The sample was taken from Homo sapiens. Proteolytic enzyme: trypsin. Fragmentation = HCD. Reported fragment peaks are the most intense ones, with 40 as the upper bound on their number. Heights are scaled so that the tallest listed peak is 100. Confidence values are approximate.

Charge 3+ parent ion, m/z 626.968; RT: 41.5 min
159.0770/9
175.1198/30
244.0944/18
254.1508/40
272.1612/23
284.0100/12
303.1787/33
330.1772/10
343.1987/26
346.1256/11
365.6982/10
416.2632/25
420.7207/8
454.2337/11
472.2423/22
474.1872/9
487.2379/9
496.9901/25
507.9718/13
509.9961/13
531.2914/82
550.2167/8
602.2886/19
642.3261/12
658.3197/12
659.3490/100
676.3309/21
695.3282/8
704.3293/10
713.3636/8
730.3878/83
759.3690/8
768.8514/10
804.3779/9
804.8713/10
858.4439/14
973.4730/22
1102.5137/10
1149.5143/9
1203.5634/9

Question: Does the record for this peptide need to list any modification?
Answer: Yes. To report: deamidation on Q5.

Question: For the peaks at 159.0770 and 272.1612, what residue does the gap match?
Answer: The separation is 113.0842, consistent with leucine or isoleucine (L/I) at residue mass 113.0841.

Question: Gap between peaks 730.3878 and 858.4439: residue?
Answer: The spacing comes out at 128.0561. That corresponds to glutamine (Q), residue mass 128.0586.

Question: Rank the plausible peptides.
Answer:
1. ASLAQ[Deamidated]GFTEDQAQDIQR, probability 99%

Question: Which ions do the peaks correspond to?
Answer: y5 at 659.3490, y6 at 730.3878, y4 at 531.2914, b3-H2O at 254.1508, y2 at 303.1787, y1 at 175.1198, b4 at 343.1987, y3 at 416.2632, b3 at 272.1612, y8 at 973.4730, b5 at 472.2423, b7 at 676.3309, y10²⁺ at 602.2886, int. DQ at 244.0944, y7 at 858.4439, b7-H2O at 658.3197, y5-NH3 at 642.3261, int. TED at 346.1256, b5-H2O at 454.2337, y5²⁺ at 330.1772, y13²⁺ at 768.8514, y12²⁺ at 704.3293, y6²⁺ at 365.6982, y9 at 1102.5137, b2 at 159.0770, y14²⁺ at 804.3779, y10 at 1203.5634, y8²⁺ at 487.2379, int. TEDQ at 474.1872, b11 at 1149.5143, y6-NH3 at 713.3636, y7-H2O²⁺ at 420.7207, b8-H2O at 759.3690, y12-H2O²⁺ at 695.3282

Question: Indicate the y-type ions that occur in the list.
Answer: y1, y2, y3, y4, y5, y6, y7, y8, y9, y10, y12, y13 and y14.

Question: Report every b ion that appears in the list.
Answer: b2, b3, b4, b5, b7 and b11.

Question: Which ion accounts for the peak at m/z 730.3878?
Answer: mz=730.3878; ion=y6; description=the last 6 residues (AQDIQR), charge 1+